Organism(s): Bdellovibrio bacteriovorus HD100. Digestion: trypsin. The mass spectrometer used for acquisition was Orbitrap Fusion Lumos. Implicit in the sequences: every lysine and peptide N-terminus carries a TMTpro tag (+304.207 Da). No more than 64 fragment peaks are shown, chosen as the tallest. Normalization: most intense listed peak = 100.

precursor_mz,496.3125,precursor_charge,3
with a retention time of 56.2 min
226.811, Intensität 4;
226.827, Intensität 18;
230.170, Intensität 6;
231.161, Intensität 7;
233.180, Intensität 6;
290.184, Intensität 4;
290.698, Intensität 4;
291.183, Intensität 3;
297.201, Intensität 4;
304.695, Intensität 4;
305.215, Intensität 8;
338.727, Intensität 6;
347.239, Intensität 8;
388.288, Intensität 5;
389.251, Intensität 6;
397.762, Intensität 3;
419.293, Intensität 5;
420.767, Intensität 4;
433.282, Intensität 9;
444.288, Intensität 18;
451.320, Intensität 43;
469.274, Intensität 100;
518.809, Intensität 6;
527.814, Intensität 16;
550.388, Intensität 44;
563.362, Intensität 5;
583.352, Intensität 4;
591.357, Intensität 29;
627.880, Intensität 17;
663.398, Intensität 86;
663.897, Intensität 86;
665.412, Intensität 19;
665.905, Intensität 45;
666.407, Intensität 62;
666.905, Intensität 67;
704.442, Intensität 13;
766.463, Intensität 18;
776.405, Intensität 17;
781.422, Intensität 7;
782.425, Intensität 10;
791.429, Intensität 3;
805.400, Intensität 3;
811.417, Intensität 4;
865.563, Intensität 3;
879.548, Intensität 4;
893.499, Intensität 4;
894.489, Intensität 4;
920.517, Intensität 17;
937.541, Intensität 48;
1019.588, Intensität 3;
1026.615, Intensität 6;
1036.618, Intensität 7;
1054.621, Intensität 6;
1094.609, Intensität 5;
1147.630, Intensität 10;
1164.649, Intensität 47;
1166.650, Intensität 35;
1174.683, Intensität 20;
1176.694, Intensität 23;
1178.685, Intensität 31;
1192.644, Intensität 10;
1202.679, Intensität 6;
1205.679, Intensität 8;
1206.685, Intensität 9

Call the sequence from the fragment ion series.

The 3+ precursor ion, m/z 496.3125, has neutral mass 1485.916 Da.

Take water plus a proton (19.018) as the start and read the y series from the C-terminus:
y1 451.320: +432.302 = K(+304.21)
y2 550.388: +99.068 = V
y3 665.412: +115.024 = D
y4 766.463: +101.051 = T
y5 879.548: +113.085 = L/I
y6 1026.615: +147.067 = F
From the last y ion to the intact peptide (MH+): 460.31 = R with the terminal +304.21

b ladder, read from the N-terminal end, beginning with a proton (1.007):
b? 937.541: +936.534 = residues left unassigned
b? 1036.618: +99.077 = V
Interval from the last b ion to the full peptide (MH+ less H2O): 432.29 = K(+304.21)

Spectrum assigned to RFITDVK (calc. 1485.916 Da). The steps do not tell L from I, so the letters chosen there are not shown by the ladders.

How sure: 99%
Matched peaks: 469.274 b5^2, 937.541 b5, 550.388 y2, 451.320 y1, 591.357 b2-NH3, 665.412 y3, 766.463 y4, 920.517 b5-NH3, 704.442 b3-NH3, 305.215 intact tag, 231.161 b1^2, 1036.618 b6, 1026.615 y6, 518.809 b6^2, 879.548 y5, 304.695 b2^2, 1019.588 b6-NH3